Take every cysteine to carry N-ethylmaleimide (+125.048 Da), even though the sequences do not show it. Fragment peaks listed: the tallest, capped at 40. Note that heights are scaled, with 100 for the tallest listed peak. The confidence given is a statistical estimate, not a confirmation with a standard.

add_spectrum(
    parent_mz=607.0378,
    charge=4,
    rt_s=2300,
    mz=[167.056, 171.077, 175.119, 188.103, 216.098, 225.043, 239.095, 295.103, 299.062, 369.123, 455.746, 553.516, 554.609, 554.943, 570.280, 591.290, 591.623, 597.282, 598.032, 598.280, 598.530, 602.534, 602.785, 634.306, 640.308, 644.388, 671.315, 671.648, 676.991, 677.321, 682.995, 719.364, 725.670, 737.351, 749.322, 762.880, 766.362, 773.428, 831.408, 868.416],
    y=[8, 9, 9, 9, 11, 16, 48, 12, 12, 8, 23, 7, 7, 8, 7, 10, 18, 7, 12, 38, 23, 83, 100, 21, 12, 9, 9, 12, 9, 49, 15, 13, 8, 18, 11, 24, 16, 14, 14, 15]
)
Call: QSYQEQHSANINDHENVQKR, probability 99%
Share of listed intensity explained: 54%; Residues whose order the peaks leave open: E5-Q6, A9-I11, N12-D13, N16-K19
Peaks accounted for: 175.119 (y1) | 188.103 (a2) | 216.098 (b2) | 455.746 (y7²⁺) | 554.609 (y14³⁺) | 554.943 (y14³⁺ M+1) | 570.280 (y9²⁺) | 602.534 (parent-H2O⁴⁺) | 602.785 (parent-NH3⁴⁺) | 640.308 (y16³⁺) | 644.388 (y5) | 682.995 (y17³⁺) | 719.364 (y12²⁺) | 737.351 (y18³⁺) | 749.322 (b13-H2O²⁺) | 762.880 (y13²⁺) | 766.362 (y19³⁺) | 773.428 (y6) | 831.408 (y14²⁺)

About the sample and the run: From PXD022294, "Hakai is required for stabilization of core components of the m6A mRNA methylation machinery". The origin of the sample is Drosophila melanogaster. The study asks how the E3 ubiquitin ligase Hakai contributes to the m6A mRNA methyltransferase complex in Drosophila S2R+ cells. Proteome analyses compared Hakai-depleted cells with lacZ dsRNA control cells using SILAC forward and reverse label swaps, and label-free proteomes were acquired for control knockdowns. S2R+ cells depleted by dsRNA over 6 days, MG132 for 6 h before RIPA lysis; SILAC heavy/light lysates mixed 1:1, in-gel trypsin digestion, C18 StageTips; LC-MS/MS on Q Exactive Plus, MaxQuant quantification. Cleaved with trypsin. MS2 spectra: HCD, acquired on Q Exactive Plus.